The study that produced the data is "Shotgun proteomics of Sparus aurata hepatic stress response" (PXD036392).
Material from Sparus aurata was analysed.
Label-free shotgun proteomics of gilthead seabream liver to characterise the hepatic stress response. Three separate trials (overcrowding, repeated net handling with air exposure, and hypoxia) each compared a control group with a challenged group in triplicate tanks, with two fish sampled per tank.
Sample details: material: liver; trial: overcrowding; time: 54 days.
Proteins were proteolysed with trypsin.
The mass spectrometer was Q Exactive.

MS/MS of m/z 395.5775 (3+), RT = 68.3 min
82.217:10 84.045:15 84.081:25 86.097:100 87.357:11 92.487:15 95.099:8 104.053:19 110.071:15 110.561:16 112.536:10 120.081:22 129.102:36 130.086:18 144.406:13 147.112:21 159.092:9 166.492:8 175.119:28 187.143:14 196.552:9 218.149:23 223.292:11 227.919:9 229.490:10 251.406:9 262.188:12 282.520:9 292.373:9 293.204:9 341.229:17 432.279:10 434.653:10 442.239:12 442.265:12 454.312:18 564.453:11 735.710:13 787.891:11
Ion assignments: 147.112 = y1 +K, 218.149 = y2 +A, 432.279 = y4 +TI, 341.229 = b3 +ALR, 454.312 = b4 +I, 129.102 = y1-H2O, 130.086 = y1-NH3, 84.081 = immonium K-NH3, 86.097 = immonium L/I, 104.053 = immonium M
What it could be:
1. ALRIPAMTIAK - confident
PTMs: none; Elemental formula: C53H97N15O13S; Theoretical neutral mass: 1183.7111 Da; Precursor mass error: -0.4 ppm; Matched intensity: 45%; Backbone bonds with an ion: 5 of 10; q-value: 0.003; Neutral mass: 1183.711 Da; Order not shown by the fragments: A1-R3, P5-M7, T8-I9